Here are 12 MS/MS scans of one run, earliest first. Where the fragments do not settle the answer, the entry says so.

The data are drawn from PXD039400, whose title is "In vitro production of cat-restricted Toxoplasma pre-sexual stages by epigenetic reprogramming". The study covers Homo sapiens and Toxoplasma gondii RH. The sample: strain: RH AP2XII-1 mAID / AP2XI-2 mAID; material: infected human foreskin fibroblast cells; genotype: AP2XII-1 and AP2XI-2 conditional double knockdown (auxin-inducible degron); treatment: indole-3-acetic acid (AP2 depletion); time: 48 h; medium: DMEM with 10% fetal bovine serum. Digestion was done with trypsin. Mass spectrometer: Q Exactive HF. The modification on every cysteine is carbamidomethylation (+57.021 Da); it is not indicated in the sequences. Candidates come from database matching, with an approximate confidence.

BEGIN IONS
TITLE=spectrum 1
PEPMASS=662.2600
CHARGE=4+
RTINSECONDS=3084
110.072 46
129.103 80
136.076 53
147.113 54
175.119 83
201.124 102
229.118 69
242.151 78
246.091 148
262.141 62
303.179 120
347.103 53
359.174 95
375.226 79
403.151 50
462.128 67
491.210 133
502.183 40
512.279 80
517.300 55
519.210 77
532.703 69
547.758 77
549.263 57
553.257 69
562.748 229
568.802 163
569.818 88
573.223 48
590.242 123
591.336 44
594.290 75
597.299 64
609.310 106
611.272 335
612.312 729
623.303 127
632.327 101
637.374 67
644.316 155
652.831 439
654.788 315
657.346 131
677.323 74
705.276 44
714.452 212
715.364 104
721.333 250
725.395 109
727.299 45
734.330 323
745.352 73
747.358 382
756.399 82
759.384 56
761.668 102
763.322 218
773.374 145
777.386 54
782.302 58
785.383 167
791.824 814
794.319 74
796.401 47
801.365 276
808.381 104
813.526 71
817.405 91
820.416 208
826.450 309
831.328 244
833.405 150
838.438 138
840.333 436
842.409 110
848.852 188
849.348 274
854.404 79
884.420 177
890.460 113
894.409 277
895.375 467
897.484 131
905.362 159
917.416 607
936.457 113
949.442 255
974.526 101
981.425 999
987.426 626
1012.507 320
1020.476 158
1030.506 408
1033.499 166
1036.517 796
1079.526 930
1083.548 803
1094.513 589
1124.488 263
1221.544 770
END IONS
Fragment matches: 791.824 [y14++], 1221.544 [y10], 987.426 [y8], 840.333 [y15-NH3++], 611.272 [y10++], 654.788 [y11++], 801.365 [y6], 849.348 [y15++ M+1], 1124.488 [y9], 562.748 [y9++], 763.322 [y13++], 848.852 [y15++], 246.091 [b2], 491.210 [a4], 590.242 [b5], 359.174 [b3], 129.103 [y1-H2O], 512.279 [y4], 375.226 [y3], 519.210 [b4], 262.141 [y2], 147.113 [y1], 347.103 [int(CAD)], 573.223 [b5-NH3], 110.072 [H immonium], 705.276 [b6], 502.183 [b4-NH3]
Putative IDs:
#1 MNLCADDENGGCSPHADCEHLDK as its M+1 isotope (0.80)
#2 MNLCADDEN(+0.98)GGCSPHADCEHLDK (0.15)
Protein: Microneme protein MIC12 (BN1205_109190, B9QP44)

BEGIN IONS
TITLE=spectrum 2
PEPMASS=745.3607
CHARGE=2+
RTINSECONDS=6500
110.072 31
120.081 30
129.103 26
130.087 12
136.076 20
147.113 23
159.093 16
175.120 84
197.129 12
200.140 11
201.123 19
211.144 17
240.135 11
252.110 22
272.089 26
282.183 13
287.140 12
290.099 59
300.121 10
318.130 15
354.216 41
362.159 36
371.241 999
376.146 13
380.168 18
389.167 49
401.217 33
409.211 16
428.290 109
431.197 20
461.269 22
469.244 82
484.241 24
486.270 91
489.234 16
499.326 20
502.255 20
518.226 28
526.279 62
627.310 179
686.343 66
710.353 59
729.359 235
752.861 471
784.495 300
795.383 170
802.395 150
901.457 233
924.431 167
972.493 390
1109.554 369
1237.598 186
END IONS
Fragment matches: 972.493 [y8], 1109.554 [y9], 901.457 [y7], 1237.598 [y10], 802.395 [y6], 175.120 [y1], 526.279 [y4], 362.159 [b3-H2O], 110.072 [H immonium], 120.081 [F immonium], 252.110 [b2], 380.168 [b3]
Putative IDs:
#1 HNQHAVFEGFFR as its M+1 isotope (0.99)
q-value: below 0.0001; Protein: Nicotinate phosphoribosyltransferase (BN1205_039850, B6KP60); Residues whose order the peaks leave open: H1-N2, F7-E8, G9-F11

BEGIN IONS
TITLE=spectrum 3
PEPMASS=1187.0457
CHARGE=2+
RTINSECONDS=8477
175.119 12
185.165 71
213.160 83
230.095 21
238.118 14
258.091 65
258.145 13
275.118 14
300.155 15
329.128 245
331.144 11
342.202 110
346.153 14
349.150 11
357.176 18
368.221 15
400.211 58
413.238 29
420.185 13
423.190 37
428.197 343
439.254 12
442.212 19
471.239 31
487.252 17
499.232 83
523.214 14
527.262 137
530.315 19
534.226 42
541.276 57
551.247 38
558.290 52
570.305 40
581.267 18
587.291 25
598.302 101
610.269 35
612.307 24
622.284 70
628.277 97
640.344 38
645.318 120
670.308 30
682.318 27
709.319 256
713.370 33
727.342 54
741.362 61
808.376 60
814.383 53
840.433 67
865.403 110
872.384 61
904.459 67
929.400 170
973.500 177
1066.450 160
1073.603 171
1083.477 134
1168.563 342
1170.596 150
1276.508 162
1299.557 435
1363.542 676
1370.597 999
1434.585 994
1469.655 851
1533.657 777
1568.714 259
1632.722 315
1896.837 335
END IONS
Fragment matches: 1434.585 [y12], 1469.655 [y13-CH4SO], 1533.657 [y13], 1363.542 [y11], 1299.557 [y11-CH4SO], 428.197 [int(PCAV)], 1896.837 [y17-CH4SO], 1632.722 [y14], 1568.714 [y14-CH4SO], 709.319 [y6], 329.128 [int(APC)], 929.400 [y8], 1276.508 [y10], 527.262 [int(PCAVV)], 1083.477 [y9-CH4SO], 645.318 [y6-CH4SO], 865.403 [y8-CH4SO], 342.202 [b3], 598.302 [int(PCAVVA)], 213.160 [b2], 185.165 [a2], 622.284 [y5], 840.433 [b8], 741.362 [b7], 872.384 [y7], 558.290 [y5-CH4SO], 534.226 [y4-NH3], 551.247 [y4], 423.190 [y3], 713.370 [a7], 413.238 [b4], 487.252 [y4-CH4SO], 300.155 [int(VEA)], 258.145 [y2-H2O], 331.144 [int(CAV)]
Putative IDs:
#1 LVEAPCAVVASEW(+31.99)GYSAQM(+15.99)EK (0.90)
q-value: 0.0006; Protein: Heat shock protein 90, putative (BN1205_104350, B9QJS4); Residues whose order the peaks leave open: L1-V2, P5-A7, E12-W13, M19-K21

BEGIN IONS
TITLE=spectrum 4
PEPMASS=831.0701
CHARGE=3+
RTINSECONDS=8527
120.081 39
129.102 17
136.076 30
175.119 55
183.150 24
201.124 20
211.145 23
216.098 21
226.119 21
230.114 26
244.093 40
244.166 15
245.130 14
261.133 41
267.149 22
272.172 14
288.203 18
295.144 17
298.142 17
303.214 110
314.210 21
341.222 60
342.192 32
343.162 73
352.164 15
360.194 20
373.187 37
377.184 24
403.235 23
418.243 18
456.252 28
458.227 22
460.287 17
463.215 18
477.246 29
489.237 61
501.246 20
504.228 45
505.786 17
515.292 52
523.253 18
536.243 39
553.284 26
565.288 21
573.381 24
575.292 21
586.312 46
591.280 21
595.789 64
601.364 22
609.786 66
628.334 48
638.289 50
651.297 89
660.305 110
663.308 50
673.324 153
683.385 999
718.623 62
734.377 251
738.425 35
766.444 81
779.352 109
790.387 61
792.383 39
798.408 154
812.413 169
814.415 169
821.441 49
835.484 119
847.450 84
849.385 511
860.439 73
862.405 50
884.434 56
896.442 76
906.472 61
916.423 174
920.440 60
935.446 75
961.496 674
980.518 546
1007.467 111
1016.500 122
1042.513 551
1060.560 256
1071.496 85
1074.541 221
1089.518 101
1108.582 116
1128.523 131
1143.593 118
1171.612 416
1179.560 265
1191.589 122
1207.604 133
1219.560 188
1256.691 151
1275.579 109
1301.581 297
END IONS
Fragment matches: 683.385 [y6], 1171.612 [y10], 1301.581 [b12-H2O], 1074.541 [y9], 798.408 [y7], 660.305 [b12++], 303.214 [y2], 1089.518 [y20-H2O++], 651.297 [b12-H2O++], 1071.496 [b10], 609.786 [b11++], 489.237 [int(PLYD)], 175.119 [y1], 515.292 [y4], 586.312 [y10++], 120.081 [F immonium], 536.243 [b5], 342.192 [y6++], 136.076 [Y immonium], 267.149 [a2], 418.243 [y3], 295.144 [b2], 352.164 [b3]
Putative IDs:
#1 FFGPSHHFGGFTPLYDPAPDKR as its M+1 isotope (0.99)
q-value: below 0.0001; Residues whose order the peaks leave open: P4-S5, H6-G10, L14-Y15, P17-A18

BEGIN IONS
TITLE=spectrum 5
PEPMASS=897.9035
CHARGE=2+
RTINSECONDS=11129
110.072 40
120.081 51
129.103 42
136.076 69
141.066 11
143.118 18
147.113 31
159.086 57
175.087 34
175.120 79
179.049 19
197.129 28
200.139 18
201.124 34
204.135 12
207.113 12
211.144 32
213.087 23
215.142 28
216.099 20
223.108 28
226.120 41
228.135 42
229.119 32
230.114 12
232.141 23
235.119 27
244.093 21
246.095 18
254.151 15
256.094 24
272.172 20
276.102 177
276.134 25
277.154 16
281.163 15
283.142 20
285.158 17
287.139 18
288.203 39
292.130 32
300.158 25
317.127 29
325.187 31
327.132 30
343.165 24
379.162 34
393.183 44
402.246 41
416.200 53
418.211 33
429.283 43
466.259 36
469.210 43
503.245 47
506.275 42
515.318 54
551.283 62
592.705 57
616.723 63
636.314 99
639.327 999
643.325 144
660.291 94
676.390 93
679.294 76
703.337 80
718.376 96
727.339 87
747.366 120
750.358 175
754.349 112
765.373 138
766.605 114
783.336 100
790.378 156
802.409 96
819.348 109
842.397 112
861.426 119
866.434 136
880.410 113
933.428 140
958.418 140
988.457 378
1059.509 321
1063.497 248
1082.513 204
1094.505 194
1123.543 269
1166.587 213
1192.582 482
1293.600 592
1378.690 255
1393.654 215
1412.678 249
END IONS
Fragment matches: 639.327 [y5], 1293.600 [y11], 988.457 [y8], 1059.509 [y9], 754.349 [y6], 175.120 [y1], 136.076 [Y immonium], 120.081 [F immonium], 232.141 [y2], 244.093 [b3], 216.099 [a3]
Putative IDs:
#1 GEGADASFASFDPYFGR as its M+1 isotope (0.90)
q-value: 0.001; Residues whose order the peaks leave open: G1-G3, A4-A6, S7-F8, S10-F11, P13-F15

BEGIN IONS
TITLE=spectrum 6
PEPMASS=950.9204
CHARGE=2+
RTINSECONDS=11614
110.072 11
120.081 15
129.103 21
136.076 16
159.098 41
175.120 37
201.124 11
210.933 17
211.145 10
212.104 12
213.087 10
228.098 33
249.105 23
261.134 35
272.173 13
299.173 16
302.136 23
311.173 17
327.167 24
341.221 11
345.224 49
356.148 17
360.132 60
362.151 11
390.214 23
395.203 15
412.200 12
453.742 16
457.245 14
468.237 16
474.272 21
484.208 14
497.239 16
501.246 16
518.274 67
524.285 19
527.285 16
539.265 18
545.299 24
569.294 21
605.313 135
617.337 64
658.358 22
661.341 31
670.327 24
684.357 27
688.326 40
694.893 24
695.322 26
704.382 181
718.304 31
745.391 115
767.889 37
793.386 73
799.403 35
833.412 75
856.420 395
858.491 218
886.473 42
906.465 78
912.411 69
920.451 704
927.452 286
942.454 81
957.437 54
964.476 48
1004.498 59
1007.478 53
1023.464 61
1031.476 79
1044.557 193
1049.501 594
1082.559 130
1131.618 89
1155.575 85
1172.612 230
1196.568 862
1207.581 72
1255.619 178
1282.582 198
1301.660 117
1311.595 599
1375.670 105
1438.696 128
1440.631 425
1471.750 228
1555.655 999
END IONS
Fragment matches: 1555.655 [y13], 1196.568 [y10], 920.451 [y8], 1311.595 [y11], 1049.501 [y9], 1440.631 [y12], 704.382 [y6], 605.313 [y5], 1031.476 [y9-H2O], 833.412 [y7], 345.224 [y3], 175.120 [y1], 228.098 [b3-H2O], 327.167 [b4-H2O], 302.136 [int(SVD)], 474.272 [y4], 120.081 [F immonium], 457.245 [y4-NH3]
Putative IDs:
#1 ASSVDEDFESEVMEGLR as its M+1 isotope (0.99)
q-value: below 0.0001; Residues whose order the peaks leave open: A1-V4, G15-L16

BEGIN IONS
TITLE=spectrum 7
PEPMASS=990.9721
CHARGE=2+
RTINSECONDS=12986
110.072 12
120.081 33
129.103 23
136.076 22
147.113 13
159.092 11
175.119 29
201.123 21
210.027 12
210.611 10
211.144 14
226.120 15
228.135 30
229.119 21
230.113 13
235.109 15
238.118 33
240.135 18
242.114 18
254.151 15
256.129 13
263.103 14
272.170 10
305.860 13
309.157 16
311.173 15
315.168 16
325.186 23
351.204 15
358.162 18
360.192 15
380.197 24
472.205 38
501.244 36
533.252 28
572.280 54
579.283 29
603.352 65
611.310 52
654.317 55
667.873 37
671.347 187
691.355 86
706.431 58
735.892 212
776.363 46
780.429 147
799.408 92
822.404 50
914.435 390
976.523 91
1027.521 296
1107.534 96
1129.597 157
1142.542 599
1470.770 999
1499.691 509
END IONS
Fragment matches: 1142.542 [b10], 1499.691 [b13], 914.435 [b8], 1027.521 [b9], 671.347 [b6], 799.408 [b7], 654.317 [b6-NH3], 572.280 [b5], 472.205 [int(QDID)], 501.244 [b4], 120.081 [F immonium], 228.135 [int(VQ)], 201.123 [int(DI-CO)], 229.119 [int(DI)], 358.162 [int(DLE)], 315.168 [y3-H2O], 235.109 [int(DF-CO)], 263.103 [int(DF)]
Putative IDs:
#1 SRQEAVQDIDLEDFLNS as its M+2 isotope (0.80)
#2 SRQEAVQDIDLEDFLN(+0.98)S as its M+1 isotope (0.20)

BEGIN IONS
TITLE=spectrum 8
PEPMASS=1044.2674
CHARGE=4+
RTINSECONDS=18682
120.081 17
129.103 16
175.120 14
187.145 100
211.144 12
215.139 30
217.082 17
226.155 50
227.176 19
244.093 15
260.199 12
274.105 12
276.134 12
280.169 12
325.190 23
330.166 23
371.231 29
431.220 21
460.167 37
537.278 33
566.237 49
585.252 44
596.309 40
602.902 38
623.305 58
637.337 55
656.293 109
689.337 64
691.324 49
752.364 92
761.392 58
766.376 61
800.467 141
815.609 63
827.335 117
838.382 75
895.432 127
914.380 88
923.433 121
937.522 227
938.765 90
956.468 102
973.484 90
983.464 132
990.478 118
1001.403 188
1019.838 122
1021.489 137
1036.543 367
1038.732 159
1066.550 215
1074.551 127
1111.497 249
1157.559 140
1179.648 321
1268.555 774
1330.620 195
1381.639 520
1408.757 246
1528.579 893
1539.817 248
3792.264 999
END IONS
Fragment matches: 1036.543 [y18++], 1179.648 [y10], 937.522 [y8], 1066.550 [y9], 800.467 [y7], 990.478 [y37++++], 656.293 [b7-H2O], 187.145 [a2], 761.392 [y13-NH3++], 585.252 [b6-H2O], 215.139 [b2], 371.231 [y3-NH3], 330.166 [b3], 431.220 [b4], 120.081 [F immonium], 129.103 [y1-H2O], 260.199 [y2]
Putative IDs:
#1 TLDTDGAFAPKPAGGEEETDVGLLSYMEVLEHNNALQLK as its M+1 isotope (0.60)
#2 something else (0.40)

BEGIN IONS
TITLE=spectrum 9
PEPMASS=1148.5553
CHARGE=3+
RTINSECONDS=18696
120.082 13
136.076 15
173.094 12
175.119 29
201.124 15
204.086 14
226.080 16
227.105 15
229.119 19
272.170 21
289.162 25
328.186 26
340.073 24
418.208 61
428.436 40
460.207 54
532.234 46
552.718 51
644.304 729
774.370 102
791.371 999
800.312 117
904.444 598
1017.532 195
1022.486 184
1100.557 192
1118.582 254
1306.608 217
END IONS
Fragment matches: 791.371 [y6], 644.304 [y5], 904.444 [y7], 1118.582 [y9], 1017.532 [y8], 1100.557 [y9-H2O], 418.208 [y3], 460.207 [b5], 175.119 [y1], 289.162 [y2], 229.119 [int(DL)], 227.105 [int(PE)], 201.124 [int(DL-CO)], 136.076 [Y immonium], 120.082 [F immonium], 173.094 [int(AT)]
Putative IDs:
#1 SATAEIAEESESQQLTEQDLYTLLFPEENR as its M+2 isotope (0.85)
#2 something else (0.15)
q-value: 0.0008; Protein: Putative transmembrane protein (BN1205_015800, B9Q593); Residues whose order the peaks leave open: S1-E5, I6-Y21, P26-E27

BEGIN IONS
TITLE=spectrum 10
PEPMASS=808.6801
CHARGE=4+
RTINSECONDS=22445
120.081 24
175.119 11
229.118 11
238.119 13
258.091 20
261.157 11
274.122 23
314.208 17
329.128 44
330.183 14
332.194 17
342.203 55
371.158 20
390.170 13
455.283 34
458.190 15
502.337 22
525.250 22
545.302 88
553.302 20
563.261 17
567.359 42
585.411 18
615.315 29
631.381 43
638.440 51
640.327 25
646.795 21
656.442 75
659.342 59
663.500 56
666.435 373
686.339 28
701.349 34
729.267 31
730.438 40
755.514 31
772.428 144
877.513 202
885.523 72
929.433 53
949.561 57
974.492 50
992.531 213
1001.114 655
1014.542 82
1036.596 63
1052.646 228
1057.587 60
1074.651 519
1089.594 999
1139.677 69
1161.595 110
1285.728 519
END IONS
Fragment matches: 1089.594 [y9], 1285.728 [y11], 666.435 [b6], 992.531 [y8], 877.513 [y7], 545.302 [y9++], 1036.596 [b10], 638.440 [a6], 329.128 [int(PCA)], 631.381 [y5], 567.359 [b5], 730.438 [y6], 120.081 [F immonium], 502.337 [y4], 525.250 [int(PCAPV)], 371.158 [int(PGTD)], 553.302 [b11-H2O++], 258.091 [int(PC)], 314.208 [int(SLL)], 458.190 [int(PGTDS)], 229.118 [int(VE)], 175.119 [y1]
Putative IDs:
#1 RPSLLVPGTDSLSFFPCAPVPDFVETLIR as its M+1 isotope (0.90)
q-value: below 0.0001; Protein: Rhoptry protein ROP5 (TGVEG_442220, V4Z6U8); Residues whose order the peaks leave open: R1-L5, P7-D10, S11-A18, P19-V20, T26-I28

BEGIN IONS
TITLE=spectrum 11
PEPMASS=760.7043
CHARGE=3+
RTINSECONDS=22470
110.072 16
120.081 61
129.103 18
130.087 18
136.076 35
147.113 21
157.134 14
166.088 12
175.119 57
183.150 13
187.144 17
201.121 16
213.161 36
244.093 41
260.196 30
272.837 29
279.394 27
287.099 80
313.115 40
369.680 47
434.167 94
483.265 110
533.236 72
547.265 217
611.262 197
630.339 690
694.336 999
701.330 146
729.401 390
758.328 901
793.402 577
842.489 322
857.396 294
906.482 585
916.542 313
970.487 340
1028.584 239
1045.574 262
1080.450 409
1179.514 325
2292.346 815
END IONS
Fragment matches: 758.328 [y6], 1080.450 [b10-H2O], 970.487 [y8], 1179.514 [b11-H2O], 857.396 [y7], 611.262 [y5], 434.167 [b4], 287.099 [b3], 533.236 [b5], 120.081 [F immonium], 175.119 [y1]
Putative IDs:
#1 DGNFVM(+15.99)SPFSVLLVFAM(+31.99)AMR (0.30)
#2 DGNFVM(+15.99)SPFSVLLVFAMAM(+31.99)R (0.10)
#3 something else (0.60)

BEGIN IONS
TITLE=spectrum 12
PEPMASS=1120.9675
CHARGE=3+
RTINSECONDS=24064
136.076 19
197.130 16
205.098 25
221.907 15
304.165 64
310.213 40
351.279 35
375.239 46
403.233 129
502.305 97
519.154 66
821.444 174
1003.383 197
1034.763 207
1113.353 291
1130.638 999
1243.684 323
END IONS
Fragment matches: 1130.638 [y10], 821.444 [y7], 403.233 [b4], 502.305 [b5], 304.165 [b3], 375.239 [a4], 310.213 [int(VPL)], 205.098 [int(FG)], 136.076 [Y immonium], 197.130 [int(VP)]
Putative IDs:
#1 VFGVVPLTAVDWVYVVVWSLPVIFIDEGLK as its M+1 isotope (0.60)
#2 something else (0.40)